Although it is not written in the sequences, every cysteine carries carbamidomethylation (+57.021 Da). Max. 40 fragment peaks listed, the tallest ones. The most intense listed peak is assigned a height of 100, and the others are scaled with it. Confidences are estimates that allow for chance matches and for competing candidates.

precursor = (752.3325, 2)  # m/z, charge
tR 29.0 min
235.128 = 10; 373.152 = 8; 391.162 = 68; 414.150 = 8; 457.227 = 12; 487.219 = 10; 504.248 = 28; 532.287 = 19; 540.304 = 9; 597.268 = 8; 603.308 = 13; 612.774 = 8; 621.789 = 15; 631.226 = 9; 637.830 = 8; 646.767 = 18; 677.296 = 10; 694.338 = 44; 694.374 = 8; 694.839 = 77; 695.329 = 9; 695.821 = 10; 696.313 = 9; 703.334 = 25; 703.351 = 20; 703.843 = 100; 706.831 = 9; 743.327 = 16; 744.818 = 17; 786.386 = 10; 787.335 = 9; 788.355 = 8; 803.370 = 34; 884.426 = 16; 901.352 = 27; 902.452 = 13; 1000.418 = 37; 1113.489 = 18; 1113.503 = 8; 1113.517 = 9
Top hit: NFELVDSS(ph)PCKK (prob. 0.75); alternatively NFELVDS(ph)SPCKK (prob. 0.15)
The fragments leave the site open.
From protein: Serine/threonine-protein kinase greatwall (MASTL, Q96GX5); Location: 446-457; Organism: Homo sapiens; Precursor neutral mass: 1502.650 Da
Peak labels for the leading candidate:
373.152	b3-H2O+
391.162	b3+
457.227	internal ELVD
487.219	b4-NH3+
504.248	b4+
532.287	y4+
603.308	b5+
612.774	y10-H2O++
703.351	parent-H3PO4++
743.327	parent-H2O++
788.355	b7-NH3+
803.370	y7-H3PO4+
901.352	y7+
902.452	y8-H3PO4+
1000.418	y8+
1113.503	y9+

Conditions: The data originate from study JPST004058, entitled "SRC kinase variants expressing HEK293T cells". Sample from Homo sapiens. Sample details: strain: HEK293T; material: cell lysate; extract: TiO2 phosphopeptide enrichment. Proteins were subjected to digestion with trypsin.